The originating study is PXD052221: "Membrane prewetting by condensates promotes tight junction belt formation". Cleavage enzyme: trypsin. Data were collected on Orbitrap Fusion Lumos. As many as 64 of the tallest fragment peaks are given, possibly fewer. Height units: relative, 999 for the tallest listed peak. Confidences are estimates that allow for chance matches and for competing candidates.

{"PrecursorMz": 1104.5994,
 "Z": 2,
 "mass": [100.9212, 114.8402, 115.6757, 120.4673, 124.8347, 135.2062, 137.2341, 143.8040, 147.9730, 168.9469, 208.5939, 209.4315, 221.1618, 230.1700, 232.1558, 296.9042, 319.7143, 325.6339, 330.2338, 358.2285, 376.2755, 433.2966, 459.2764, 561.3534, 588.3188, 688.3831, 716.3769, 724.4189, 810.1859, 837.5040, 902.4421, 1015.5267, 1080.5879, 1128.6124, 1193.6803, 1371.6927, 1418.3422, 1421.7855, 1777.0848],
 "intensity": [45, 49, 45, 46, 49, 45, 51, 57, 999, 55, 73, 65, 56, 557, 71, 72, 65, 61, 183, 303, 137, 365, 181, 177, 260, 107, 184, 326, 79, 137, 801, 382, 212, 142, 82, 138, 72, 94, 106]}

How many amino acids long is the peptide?
A total of 15 residues.

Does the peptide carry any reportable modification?
Yes, it has a TMT 6/10/11-plex tag on the N-terminus and a TMT 6/10/11-plex tag on K15.

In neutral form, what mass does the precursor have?
With 1.00728 as the proton mass, (m/z − 1.00728) × 2 = 2207.184 Da.

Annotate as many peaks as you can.
376.2755 -> y(1) +K[TMT6plex], 433.2966 -> y(2) +G, 561.3534 -> y(3) +Q, 724.4189 -> y(4) +Y, 837.5040 -> y(5) +L, 1080.5879 -> y(7) +NE, 1193.6803 -> y(8) +I, 1421.7855 -> y(10) +DL, 358.2285 -> b(1) +[TMT6plex]-Q, 459.2764 -> b(2) +T, 588.3188 -> b(3) +E, 716.3769 -> b(4) +Q, 902.4421 -> b(6) +AD, 1015.5267 -> b(7) +L, 1128.6124 -> b(8) +I, 1371.6927 -> b(10) +NE, 330.2338 -> a(1), 688.3831 -> a(4), 230.1700 -> intact tag

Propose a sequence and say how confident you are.
* [TMT6plex]-QTEQADLINELYQGK[TMT6plex] (0.99)